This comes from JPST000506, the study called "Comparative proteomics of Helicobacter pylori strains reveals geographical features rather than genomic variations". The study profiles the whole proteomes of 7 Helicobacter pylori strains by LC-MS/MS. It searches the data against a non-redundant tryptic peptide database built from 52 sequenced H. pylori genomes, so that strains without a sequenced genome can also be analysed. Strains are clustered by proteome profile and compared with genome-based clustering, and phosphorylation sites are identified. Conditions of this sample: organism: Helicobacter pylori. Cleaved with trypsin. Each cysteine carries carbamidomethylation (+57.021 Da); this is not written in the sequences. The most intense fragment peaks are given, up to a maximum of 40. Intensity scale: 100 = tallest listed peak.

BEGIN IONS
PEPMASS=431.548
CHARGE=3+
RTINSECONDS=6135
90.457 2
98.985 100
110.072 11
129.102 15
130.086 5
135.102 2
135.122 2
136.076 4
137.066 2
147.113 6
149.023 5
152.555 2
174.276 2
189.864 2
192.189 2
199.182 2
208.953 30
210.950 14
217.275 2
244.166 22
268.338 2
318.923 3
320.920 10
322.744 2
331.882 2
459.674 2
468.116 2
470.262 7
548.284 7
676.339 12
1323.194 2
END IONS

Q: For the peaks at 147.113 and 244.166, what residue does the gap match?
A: The gap amounts to 97.053; the matching residue is proline (P) at residue mass 97.053.

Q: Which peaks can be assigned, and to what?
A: 147.11 (y(1)); 244.17 (y(2)); 470.26 (y(4)); 548.28 (b(4)); 676.34 (b(5)); 129.10 (y(1)-H2O); 130.09 (y(1)-NH3); 136.08 (Imm-Y)

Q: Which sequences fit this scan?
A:
* RLYDQM[Oxidation]PEPK 99%

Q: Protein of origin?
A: NADH-quinone oxidoreductase subunit B (nuoB, O25851, Helicobacter pylori), residues 80 to 89.

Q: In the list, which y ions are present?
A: y1, y2 and y4.